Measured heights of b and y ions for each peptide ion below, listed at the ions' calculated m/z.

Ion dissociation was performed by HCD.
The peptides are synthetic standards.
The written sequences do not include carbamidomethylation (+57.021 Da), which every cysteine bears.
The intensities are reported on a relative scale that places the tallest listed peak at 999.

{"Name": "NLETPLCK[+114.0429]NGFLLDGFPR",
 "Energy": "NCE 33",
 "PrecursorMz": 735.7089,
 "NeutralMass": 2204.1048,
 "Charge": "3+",
 "x": [175.119,228.134,272.172,357.177,419.240,458.225,476.262,591.289,704.373,769.383,817.457,865.433,874.451,924.975,964.525,989.496,1021.547,1135.589,1377.727,1537.758,1650.842],
 "rel": [190,999,340,380,50,140,879,639,779,170,629,120,789,250,190,50,440,350,160,110,50],
 "ann": ["y1","b2","y2","b3","y3","b4","y4","y5","y6","y12++","y7","b14++","y14++","y15++","y8","y16++","y9","y10","y11","y12","y13"]}

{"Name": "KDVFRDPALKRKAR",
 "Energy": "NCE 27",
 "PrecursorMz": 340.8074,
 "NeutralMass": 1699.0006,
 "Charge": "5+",
 "x": [175.119,246.156,257.849,265.680,313.879,329.727,374.251,381.201,386.269,404.255,421.788,429.727,453.277,465.246,470.314,486.300],
 "rel": [40,40,20,20,999,250,40,170,519,30,470,20,370,10,80,20],
 "ann": ["y1","y2","y6+++","y4++","y8+++","y5++","y3","b6++","y6++","y10+++","y7++","b7++","y11+++","b8++","y8++","y12+++"]}

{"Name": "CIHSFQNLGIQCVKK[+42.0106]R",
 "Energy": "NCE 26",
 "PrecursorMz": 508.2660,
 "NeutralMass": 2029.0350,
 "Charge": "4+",
 "x": [175.119,387.174,411.181,430.742,444.195,473.319,487.284,498.213,500.737,515.795,572.337,629.358,645.281,732.419,773.340,860.477,887.383],
 "rel": [10,60,20,100,130,20,130,30,10,999,130,190,60,60,70,40,190],
 "ann": ["y1","b6++","b3","y6++","b7++","y3","y7++","b4","b8++","y8++","y9++","y10++","b5","y5","b6","y6","b7"]}

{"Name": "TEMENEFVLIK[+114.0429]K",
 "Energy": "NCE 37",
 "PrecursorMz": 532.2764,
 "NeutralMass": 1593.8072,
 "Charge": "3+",
 "x": [147.113,231.098,308.213,362.138,389.251,491.181,502.335,605.224,615.419,714.487,734.266,861.556,881.335,990.598,1104.641],
 "rel": [80,330,20,80,999,90,569,90,699,310,270,60,50,30,20],
 "ann": ["y1","b2","y4++","b3","y2","b4","y3","b5","y4","y5","b6","y6","b7","y7","y8"]}

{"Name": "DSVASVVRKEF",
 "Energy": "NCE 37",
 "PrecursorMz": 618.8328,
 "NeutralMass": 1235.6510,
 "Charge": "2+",
 "x": [166.086,203.066,302.135,373.172,389.235,423.224,432.751,460.204,468.269,517.803,536.293,561.319,579.325,678.393,777.462,814.442,864.494,935.531,942.537,1034.599],
 "rel": [100,310,220,60,30,60,90,20,140,70,40,30,110,260,230,20,809,999,40,90],
 "ann": ["y1","b2","b3","b4","y6++","y3","y7++","b5","y8++","y9++","b10++","y10++","y4","y5","y6","b8","y7","y8","b9","y9"]}

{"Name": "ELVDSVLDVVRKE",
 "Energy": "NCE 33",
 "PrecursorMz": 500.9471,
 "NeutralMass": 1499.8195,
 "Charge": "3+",
 "x": [148.060,243.134,266.166,276.155,315.700,373.214,429.756,432.257,479.290,522.806,531.325,544.261,580.320,629.854,630.393,686.396,745.420,858.504,957.573,1044.605,1159.632],
 "rel": [50,160,10,40,80,90,350,110,210,410,240,20,999,370,360,20,739,609,60,60,40],
 "ann": ["y1","b2","y4++","y2","y5++","y6++","y7++","y3","y8++","y9++","y4","b5","y10++","y11++","y5","y12++","y6","y7","y8","y9","y10"]}

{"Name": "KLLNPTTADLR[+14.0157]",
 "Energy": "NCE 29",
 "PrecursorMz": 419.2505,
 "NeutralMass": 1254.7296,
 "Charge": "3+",
 "x": [189.135,242.186,295.169,302.219,355.270,394.219,417.246,469.313,488.283,566.366,589.330,667.414,690.378],
 "rel": [120,30,10,999,70,20,220,260,250,30,789,20,70],
 "ann": ["y1","b2","y5++","y2","b3","y7++","y3","b4","y4","b5","y5","b6","y6"]}

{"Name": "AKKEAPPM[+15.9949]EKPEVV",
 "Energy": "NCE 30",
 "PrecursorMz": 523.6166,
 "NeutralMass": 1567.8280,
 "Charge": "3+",
 "x": [118.086,200.139,217.155,313.187,361.713,435.231,443.250,457.277,472.742,521.268,528.314,563.800,571.345,612.326,625.367,676.848,685.355,700.388,726.382,749.403,847.423,944.476],
 "rel": [629,130,160,330,140,100,70,80,50,260,380,50,40,50,90,729,200,140,999,40,120,190],
 "ann": ["y1","b2","y2","b6++","b7++","b8++","y4","b4","y8++","y9++","b5","b10++","y5","b11++","b6","b12++","y12++","y6","b13++","y13++","y7","y8"]}